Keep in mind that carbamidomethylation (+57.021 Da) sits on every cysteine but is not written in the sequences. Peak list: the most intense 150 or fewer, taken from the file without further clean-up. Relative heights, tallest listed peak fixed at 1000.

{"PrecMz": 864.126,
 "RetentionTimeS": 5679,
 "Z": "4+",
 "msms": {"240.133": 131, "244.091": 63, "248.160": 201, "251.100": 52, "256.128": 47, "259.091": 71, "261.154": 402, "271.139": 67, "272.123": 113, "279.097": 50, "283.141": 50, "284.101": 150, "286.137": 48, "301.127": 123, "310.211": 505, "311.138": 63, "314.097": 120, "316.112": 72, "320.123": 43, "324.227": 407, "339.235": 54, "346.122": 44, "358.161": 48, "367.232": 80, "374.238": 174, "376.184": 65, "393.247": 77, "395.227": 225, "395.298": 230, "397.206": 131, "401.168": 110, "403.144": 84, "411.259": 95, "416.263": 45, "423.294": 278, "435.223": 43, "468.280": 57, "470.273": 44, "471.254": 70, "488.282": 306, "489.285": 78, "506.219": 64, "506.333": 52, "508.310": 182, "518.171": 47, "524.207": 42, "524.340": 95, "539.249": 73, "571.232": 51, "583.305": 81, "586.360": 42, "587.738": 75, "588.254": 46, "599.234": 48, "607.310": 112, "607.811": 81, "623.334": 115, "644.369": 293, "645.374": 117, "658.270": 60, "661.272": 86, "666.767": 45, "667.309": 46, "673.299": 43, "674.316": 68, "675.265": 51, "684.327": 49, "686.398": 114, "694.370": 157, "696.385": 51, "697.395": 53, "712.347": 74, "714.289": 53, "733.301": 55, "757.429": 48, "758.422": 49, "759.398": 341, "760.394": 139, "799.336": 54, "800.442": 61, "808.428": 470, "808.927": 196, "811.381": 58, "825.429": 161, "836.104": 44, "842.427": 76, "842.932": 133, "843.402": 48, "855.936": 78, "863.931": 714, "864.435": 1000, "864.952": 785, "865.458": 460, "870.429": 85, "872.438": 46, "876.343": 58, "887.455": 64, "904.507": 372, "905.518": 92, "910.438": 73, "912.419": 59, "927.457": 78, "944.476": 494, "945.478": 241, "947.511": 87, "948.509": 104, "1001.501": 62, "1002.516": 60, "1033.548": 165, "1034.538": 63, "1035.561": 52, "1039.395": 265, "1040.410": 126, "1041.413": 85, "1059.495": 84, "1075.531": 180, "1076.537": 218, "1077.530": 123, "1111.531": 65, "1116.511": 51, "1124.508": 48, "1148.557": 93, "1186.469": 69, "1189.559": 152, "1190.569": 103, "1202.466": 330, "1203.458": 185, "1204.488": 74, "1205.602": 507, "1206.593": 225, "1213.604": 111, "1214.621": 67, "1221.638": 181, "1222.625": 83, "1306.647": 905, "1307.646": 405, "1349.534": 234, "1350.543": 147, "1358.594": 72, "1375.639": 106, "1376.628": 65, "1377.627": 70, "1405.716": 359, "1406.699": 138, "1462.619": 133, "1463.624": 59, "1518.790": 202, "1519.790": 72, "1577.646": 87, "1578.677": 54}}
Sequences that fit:
1) YDQTSHSGYYFIDSEEGVWNMGQDGVNLGGK, probability 0.99
PTMs: none
Formula: C151H213N39O53S
Share of listed intensity explained: 25%
From protein: Glutamine synthetase (glnA, A0A0K2G9R8)
Protein's organism: Nitrospira moscoviensis
Order not shown by the fragments: Y1-D2, Q3-G8, S14-V18, N20-M21, G25-V26, G29-K31
Peaks accounted for: a2 (251.100), y3 (261.154), internal-GVN (271.139), internal-DGV (272.123), b2 (279.097), internal-EGV (286.137), internal-EEG (316.112), internal-SEE (346.122), y4 (374.238), internal-FID (376.184), internal-SEEG (403.144), y9-18^2 (435.223), y5-17 (471.254), y5 (488.282), y5+i (489.285), internal-YFID (539.249), y7 (644.369), y7+i (645.374), b11^2 (675.265), b6-18 (714.289), y8 (759.398), y8+i (760.394), y9-17 (870.429), b8 (876.343), y9 (887.455), y10-17 (927.457), y10 (944.476), y10+i (945.478), b9 (1039.395), y12 (1189.559), y12+i (1190.569), b10 (1202.466), b11 (1349.534), b11+i (1350.543), y13-17 (1358.594), y13 (1375.639), b12 (1462.619), b12+i (1463.624), b13 (1577.646)
Probable second peptide in the scan: IPLVTGDEPIADIFTK (2+, m/z 864.97): y2 (248.160), b3 (324.227), y3 (395.227), b4 (423.294), y4 (508.310), b5 (524.340), y5 (623.334), y6 (694.370), b7 (696.385), b8 (825.429), y8 (904.507), y9 (1033.548), b10 (1035.561), y11 (1205.602), y12 (1306.647), y13 (1405.716), y14 (1518.790)

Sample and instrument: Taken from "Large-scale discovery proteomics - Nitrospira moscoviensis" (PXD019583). Organism of origin: Nitrospira moscoviensis. Sample conditions: run type: fraction series; strain: M-1; genome: NZ_CP011801.1; material: cells; medium: NOB mineral salts medium with nitrite; setting: membrane bioreactor, steady state; extract: soluble protein fraction, high pH reversed-phase fractionated; fraction: high pH fraction 6. The protease used was trypsin. MS used: Q Exactive.